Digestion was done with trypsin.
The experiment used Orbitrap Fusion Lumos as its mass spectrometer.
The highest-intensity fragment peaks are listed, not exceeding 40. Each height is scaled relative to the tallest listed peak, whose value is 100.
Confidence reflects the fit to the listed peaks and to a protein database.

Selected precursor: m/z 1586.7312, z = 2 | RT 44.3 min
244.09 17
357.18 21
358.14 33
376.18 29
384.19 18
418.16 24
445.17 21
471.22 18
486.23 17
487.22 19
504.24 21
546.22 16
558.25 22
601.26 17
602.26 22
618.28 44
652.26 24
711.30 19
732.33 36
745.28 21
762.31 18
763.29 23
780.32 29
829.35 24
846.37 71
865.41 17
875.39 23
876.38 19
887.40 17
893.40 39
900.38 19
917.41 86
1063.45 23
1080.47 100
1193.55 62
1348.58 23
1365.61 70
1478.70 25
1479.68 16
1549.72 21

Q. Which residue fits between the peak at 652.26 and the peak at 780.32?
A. Observed 128.06, residue mass 128.06, matched to glutamine (Q).

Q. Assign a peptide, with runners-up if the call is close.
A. FSTSNDQIISPASQM[Oxidation]ALGDIYANNNQNDK (0.99)

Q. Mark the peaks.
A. DQ internal 244.09 | DQI internal 357.18 | NDQ internal 358.14 | y3 376.18 | PASQ internal 384.19 | TSND internal 418.16 | SNDQ internal 445.17 | NDQI internal 471.22 | y4-H2O 486.23 | y4-NH3 487.22 | y4 504.24 | y5-NH3 601.26 | PASQM[Oxidation]A internal 602.26 | y5 618.28 | b6 652.26 | y6 732.33 | b7-H2O 762.31 | b7-NH3 763.29 | b7 780.32 | y7-NH3 829.35 | y7 846.37 | a8 865.41 | b8-H2O 875.39 | b8 893.40 | y8-NH3 900.38 | y8 917.41 | y9-NH3 1063.45 | y9 1080.47 | y10 1193.55 | y12-NH3 1348.58 | y12 1365.61 | y13 1478.70 | y14 1549.72

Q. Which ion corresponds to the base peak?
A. The ion y9 accounts for m/z 1080.47: the last 9 residues (YANNNQNDK), charge 1+.

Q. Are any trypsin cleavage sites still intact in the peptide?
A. No missed cleavages.

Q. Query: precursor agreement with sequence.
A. Theory gives m/z 1586.7280; the error is then +2.0 ppm.